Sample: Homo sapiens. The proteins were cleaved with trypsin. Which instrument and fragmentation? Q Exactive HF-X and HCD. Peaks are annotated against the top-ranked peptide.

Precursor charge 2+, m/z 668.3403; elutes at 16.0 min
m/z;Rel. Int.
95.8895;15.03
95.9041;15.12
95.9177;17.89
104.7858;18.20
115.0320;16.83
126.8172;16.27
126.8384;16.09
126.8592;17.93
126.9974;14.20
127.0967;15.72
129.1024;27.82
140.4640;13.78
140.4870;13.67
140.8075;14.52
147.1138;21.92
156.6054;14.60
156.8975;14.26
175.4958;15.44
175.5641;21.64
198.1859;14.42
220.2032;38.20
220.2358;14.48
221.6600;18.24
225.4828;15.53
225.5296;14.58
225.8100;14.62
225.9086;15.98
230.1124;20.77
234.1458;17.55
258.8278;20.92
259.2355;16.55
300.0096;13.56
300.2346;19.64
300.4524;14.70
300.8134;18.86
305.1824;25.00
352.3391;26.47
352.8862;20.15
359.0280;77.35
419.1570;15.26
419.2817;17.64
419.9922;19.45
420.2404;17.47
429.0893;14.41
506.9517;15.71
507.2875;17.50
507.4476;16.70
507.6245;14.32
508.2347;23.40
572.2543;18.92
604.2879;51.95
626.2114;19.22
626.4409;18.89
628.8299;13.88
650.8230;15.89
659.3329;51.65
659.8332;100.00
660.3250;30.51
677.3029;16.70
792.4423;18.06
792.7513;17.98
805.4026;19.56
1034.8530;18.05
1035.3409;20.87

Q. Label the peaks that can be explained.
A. 659.8332 precursor-NH3++, 659.3329 precursor-H2O++, 129.1024 y1-H2O, 305.1824 y3, 147.1138 y1, 230.1124 b2, 805.4026 y7, 234.1458 y2, 677.3029 y6

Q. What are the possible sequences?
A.
* QTSTLKQEDASK (near certain)

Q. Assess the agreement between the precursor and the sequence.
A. A theoretical m/z of 668.3412 puts the error at -1.3 ppm.

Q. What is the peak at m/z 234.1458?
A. Ion y2 is the peak at m/z 234.1458: the last 2 residues (SK), charge 1+.

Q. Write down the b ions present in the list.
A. b2.

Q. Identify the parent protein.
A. Putative RNA polymerase II subunit B1 CTD phosphatase RPAP2 (RPAP2, Q8IXW5), residues 28 to 39.